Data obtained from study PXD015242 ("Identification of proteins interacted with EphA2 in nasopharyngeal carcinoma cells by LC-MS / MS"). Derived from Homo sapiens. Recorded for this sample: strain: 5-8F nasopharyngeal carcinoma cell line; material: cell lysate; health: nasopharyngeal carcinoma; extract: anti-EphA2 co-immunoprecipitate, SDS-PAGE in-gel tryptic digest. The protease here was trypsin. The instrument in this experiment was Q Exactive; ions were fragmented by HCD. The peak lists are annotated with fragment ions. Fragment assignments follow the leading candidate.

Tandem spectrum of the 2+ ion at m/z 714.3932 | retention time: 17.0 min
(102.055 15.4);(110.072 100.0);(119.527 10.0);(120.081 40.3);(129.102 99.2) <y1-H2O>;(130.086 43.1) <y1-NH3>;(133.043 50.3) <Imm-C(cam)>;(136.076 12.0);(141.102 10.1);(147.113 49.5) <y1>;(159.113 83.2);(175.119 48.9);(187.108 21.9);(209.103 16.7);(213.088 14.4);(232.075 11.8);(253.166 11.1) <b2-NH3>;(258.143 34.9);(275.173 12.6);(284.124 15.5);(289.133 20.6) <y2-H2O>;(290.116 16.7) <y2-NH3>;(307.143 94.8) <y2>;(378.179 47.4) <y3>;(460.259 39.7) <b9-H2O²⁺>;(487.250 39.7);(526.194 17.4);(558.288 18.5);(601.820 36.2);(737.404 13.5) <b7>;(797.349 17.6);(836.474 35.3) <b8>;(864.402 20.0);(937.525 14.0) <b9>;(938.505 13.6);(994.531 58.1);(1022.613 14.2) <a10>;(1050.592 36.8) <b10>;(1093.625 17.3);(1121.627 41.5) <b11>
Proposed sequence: IRNPNAAVTLAC[Carbamidomethyl]K [confident]
Modifications: carbamidomethylation on C12
Elemental formula: C60H106N20O18S
Theoretical neutral mass: 1426.7715 Da
Error: +0.3 ppm
Intensity explained: 48%
Source protein: DNA excision repair protein ERCC-6 (ERCC6, Q03468)
Protein positions: 651-663
Precursor neutral mass: 1426.772 Da
Order taken from the database: I1-A7